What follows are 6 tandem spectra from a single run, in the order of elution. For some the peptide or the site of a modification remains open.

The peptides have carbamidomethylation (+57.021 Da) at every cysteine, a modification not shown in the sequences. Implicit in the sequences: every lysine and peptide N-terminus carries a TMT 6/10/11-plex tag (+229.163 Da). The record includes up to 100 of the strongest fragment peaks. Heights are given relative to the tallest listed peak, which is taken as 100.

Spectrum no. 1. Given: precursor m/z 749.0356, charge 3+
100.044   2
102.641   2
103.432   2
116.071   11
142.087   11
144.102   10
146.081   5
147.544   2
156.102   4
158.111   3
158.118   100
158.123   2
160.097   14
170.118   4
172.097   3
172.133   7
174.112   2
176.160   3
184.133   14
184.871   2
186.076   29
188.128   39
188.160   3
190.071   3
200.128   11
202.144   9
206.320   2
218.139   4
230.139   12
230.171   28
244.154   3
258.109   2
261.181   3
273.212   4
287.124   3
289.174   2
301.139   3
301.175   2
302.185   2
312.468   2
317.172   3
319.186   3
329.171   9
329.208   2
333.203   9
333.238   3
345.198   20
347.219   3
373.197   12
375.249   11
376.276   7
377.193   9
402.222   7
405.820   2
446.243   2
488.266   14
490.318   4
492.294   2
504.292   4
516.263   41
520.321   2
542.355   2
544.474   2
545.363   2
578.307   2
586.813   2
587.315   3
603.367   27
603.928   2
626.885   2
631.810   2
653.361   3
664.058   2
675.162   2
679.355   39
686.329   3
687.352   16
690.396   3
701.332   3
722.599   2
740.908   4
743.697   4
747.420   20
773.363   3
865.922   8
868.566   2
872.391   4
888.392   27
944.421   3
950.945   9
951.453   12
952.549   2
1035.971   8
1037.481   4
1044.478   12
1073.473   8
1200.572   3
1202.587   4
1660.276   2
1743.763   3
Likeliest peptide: DGNP[+15.9949]GSDGQPGRDGSP[+15.9949]GGK 75%
Neutral mass: 2244.085 Da
Peak identities:
intact tag: 230.171
internal P[+15.9949]GS: 258.109
y4^2: 302.185
b1: 345.198
y1: 376.276
b2: 402.222
a3: 488.266
y3: 490.318
b3: 516.263
y10-NH3^2: 578.307
y10^2: 586.813
y4: 603.367
y12^2: 679.355
b5: 686.329
y5: 690.396
y6: 747.420
b6: 773.363
b7: 888.392
y18^2: 950.945
y18^2 13C: 951.453
b9: 1073.473

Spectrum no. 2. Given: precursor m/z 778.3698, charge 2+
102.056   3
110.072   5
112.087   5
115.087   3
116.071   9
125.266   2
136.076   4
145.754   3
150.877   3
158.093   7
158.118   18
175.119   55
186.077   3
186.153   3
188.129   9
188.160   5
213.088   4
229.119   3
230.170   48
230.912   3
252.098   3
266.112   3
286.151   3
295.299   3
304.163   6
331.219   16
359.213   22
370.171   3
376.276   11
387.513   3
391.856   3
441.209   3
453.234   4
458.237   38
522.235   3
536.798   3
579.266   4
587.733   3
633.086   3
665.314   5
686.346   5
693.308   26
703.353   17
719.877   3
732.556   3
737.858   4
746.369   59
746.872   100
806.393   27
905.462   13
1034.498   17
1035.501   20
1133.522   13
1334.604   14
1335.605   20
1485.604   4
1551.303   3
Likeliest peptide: EGM[+31.9898]NIVEAM[+15.9949]ER 90%
Mods: dioxidation on M3 and oxidation on M9
Bonds covered: 8 of 10
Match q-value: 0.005
Neutral mass: 1554.725 Da
Peak identities:
imm(E): 102.056
imm(R-NH3): 112.087
y1-NH3: 158.093
y1: 175.119
intact tag: 230.170
y2-H2O: 286.151
y2: 304.163
a1: 331.219
b1: 359.213
y4-CH4SO: 458.237
y4: 522.235
b3: 579.266
a4: 665.314
y6-CH4SO: 686.346
b4: 693.308
p-CH4SO^2: 746.369
p-CH4SO^2 13C: 746.872
b5: 806.393
b6: 905.462
b7: 1034.498
b7 13C: 1035.501
y10-CH4SO: 1133.522

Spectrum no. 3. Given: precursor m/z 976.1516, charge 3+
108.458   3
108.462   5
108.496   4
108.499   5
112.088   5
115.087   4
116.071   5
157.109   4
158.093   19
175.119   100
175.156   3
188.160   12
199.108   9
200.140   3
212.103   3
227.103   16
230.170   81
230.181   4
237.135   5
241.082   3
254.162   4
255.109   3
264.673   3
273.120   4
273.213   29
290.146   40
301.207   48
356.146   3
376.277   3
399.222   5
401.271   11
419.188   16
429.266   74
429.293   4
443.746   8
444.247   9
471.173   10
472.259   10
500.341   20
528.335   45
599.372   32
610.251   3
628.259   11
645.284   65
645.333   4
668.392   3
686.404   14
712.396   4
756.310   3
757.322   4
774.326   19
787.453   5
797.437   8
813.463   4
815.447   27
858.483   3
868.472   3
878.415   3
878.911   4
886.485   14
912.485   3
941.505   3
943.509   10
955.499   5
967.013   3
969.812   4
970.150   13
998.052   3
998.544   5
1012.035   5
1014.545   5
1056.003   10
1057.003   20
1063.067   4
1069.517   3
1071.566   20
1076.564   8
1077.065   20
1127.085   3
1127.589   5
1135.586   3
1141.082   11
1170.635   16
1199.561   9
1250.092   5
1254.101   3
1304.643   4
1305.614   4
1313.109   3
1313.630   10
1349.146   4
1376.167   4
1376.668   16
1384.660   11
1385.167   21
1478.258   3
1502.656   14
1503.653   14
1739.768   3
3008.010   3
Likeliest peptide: AQVASEAGAGVPRPSGASSLEEPEEDR isolated at M+1 99%
Mods: only the fixed ones
Bonds covered: 20 of 26
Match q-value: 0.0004
Neutral mass: 2925.433 Da (M+1 peak)
Peak identities:
imm(R-NH3): 112.088
y1-H2O: 157.109
y1-NH3: 158.093
y1: 175.119
internal EP-CO: 199.108
internal EP: 227.103
intact tag: 230.170
internal PR: 254.162
y2-NH3: 273.120
a1: 273.213
y2: 290.146
b1: 301.207
internal EEP: 356.146
a2: 401.271
y3: 419.188
b2: 429.266
internal PEED: 471.173
a3: 500.341
b3: 528.335
b4: 599.372
y5-NH3: 628.259
y5: 645.284
b5-H2O: 668.392
b5: 686.404
b13^2: 712.396
y6-H2O: 756.310
y6: 774.326
a6: 787.453
b6-H2O: 797.437
b6: 815.447
a7: 858.483
b17^2: 868.472
y16^2: 878.415
y16^2 13C: 878.911
b7: 886.485
b8: 943.509
b19^2: 955.499
p-H2O^3: 969.812
p-NH3^3: 970.150
b20^2: 1012.035
b9: 1014.545
y21^2: 1056.003
b10: 1071.566
b21^2: 1076.564
b21^2 13C: 1077.065
b22^2: 1141.082
b11: 1170.635
y24^2: 1199.561
b26^2: 1376.167
b26^2 13C: 1376.668
y14: 1502.656
y14 13C: 1503.653

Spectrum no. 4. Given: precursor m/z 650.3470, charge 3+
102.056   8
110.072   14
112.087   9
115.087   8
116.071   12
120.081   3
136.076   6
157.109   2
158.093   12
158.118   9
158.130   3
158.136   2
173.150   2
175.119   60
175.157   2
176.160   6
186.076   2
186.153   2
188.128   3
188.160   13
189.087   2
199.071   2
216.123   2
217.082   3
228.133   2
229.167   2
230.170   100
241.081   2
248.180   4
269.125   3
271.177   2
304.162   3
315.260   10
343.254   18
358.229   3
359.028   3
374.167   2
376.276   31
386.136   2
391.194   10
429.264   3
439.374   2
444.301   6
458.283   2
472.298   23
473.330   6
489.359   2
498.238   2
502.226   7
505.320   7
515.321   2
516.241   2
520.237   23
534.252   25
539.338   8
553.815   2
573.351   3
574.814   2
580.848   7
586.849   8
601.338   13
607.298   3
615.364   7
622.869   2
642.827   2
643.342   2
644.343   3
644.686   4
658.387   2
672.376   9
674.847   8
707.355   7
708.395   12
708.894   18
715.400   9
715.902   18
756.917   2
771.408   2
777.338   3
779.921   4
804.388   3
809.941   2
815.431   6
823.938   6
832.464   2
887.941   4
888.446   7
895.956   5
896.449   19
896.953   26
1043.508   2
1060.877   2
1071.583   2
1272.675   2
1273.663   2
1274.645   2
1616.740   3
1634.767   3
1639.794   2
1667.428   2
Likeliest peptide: LEEAE[+14.0157]KAADESER 90%
Mods: methylation on E5
Bonds covered: 10 of 12
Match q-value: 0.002
Neutral mass: 1948.019 Da
Peak identities:
imm(E): 102.056
imm(R-NH3): 112.087
y1-H2O: 157.109
y1-NH3: 158.093
y1: 175.119
intact tag: 230.170
y2: 304.162
a1: 315.260
b1: 343.254
y3-NH3: 374.167
y3: 391.194
a2: 444.301
b2: 472.298
y4-H2O: 502.226
y4: 520.237
a3: 573.351
b6^2: 586.849
b3: 601.338
internal KAAD: 615.364
p-H2O^3: 644.343
b4: 672.376
y10^2: 674.847
b9^2: 715.400
b10-NH3^2: 771.408
y7: 777.338
b10^2: 779.921
b5: 815.431

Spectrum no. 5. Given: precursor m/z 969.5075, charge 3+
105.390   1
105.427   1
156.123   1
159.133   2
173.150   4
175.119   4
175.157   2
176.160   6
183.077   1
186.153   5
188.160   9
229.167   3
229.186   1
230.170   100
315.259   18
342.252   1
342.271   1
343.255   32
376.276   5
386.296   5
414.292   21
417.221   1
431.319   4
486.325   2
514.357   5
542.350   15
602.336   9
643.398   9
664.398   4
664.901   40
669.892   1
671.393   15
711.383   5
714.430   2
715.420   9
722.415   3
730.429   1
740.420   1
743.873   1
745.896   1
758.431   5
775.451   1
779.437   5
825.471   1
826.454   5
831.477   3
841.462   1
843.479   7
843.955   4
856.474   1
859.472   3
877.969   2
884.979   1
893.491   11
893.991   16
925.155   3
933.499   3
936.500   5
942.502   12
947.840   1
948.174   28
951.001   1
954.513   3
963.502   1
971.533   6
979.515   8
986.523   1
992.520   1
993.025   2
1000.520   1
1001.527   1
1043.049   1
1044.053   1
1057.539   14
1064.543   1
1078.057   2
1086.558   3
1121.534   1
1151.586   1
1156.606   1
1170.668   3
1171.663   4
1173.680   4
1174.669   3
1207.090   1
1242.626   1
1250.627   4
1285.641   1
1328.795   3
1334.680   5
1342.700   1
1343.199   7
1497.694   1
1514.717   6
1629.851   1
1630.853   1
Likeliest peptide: LAQESTM[+15.9949]DVENDKQQLD[-18.0106]EK 75%; else LAQESTM[+15.9949]DVENDKQQLDE[-18.0106]K 10%
These differ only in where the modification sits.
Neutral mass: 2905.501 Da
Peak identities (best match):
intact tag: 230.170
a1: 315.259
b1: 343.255
y1: 376.276
a2: 386.296
b2: 414.292
internal KQ: 486.325
a3: 514.357
b3: 542.350
y3: 602.336
a4: 643.398
y7^2: 664.901
b4: 671.393
y4: 715.420
y8^2: 722.415
a5: 730.429
b5-H2O: 740.420
b5: 758.431
y9^2: 779.437
y5-H2O: 825.471
y5-NH3: 826.454
a6: 831.477
b6-H2O: 841.462
y5: 843.479
y10^2: 843.955
b6: 859.472
y11-NH3^2: 884.979
y11^2: 893.491
y11^2 13C: 893.991
p-CH4SO^3: 948.174
y12^2: 951.001
y6-NH3: 954.513
p-H2O^3: 963.502
y6: 971.533
b8-CH4SO: 1057.539
b8: 1121.534
b9-CH4SO: 1156.606
b10-CH4SO: 1285.641
y7: 1328.795
b12-CH4SO: 1514.717

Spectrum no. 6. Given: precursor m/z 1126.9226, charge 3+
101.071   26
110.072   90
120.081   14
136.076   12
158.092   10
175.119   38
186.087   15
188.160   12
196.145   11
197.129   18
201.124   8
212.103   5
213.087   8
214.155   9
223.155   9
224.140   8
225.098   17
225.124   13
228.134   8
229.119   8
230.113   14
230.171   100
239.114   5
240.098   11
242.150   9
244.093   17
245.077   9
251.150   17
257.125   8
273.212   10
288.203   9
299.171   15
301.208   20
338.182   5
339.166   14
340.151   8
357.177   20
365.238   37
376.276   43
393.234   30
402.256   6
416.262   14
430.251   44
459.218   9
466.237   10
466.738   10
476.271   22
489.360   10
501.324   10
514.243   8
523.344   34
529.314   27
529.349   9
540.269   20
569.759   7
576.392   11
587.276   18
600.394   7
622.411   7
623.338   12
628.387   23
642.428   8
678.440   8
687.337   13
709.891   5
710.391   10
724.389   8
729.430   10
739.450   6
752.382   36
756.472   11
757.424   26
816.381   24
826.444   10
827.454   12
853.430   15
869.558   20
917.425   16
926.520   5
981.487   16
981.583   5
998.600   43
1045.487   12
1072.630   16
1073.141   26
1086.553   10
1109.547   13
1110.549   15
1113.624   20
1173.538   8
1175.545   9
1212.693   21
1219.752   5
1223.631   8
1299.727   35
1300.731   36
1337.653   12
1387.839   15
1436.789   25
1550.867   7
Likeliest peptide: YM[+15.9949]FETQQLDQLGQLHSVDELNLLQLR isolated at M+2 98%
Mods: oxidation on M2
Bonds covered: 19 of 25
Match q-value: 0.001
Neutral mass: 3377.746 Da (M+2 peak)
Peak identities:
imm(Q): 101.071
imm(H): 110.072
imm(F): 120.081
imm(Y): 136.076
y1-NH3: 158.092
y1: 175.119
intact tag: 230.171
y2: 288.203
internal QLG: 299.171
internal LHS: 338.182
internal QLD: 357.177
a1: 365.238
b1: 393.234
y3: 416.262
internal QLHS: 466.237
b2-CH4SO: 476.271
y4: 529.349
b2: 540.269
b3-CH4SO: 623.338
y5: 642.428
b3: 687.337
y12-H2O^2: 709.891
y12-H2O^2 13C: 710.391
y6-NH3: 739.450
b4-CH4SO: 752.382
y6: 756.472
b4: 816.381
b5-CH4SO: 853.430
y7: 869.558
b5: 917.425
b6-CH4SO: 981.487
y8: 998.600
b6: 1045.487
b7-CH4SO: 1109.547
b7-CH4SO 13C: 1110.549
y9: 1113.624
b7: 1173.538
y10: 1212.693
y11: 1299.727
y11 13C: 1300.731
b9-CH4SO: 1337.653
y12: 1436.789

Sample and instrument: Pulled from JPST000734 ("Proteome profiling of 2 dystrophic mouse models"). This sample is of Mus musculus origin. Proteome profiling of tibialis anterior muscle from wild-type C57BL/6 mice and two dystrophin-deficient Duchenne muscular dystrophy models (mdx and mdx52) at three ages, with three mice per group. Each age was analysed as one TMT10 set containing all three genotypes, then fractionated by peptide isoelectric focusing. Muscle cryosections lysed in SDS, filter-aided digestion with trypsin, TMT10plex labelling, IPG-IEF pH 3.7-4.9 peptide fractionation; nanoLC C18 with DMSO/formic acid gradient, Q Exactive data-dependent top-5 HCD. Sample conditions: strain: C57BL/6 background; material: tibialis anterior muscle; health: mixed: healthy and Duchenne muscular dystrophy models; time: 80 weeks of age; multiplexed genotypes: wild type, mdx, mdx52 (3 mice each); fraction: IEF fraction 32. Cleavage enzyme: trypsin. Run on Q Exactive, fragmented with HCD.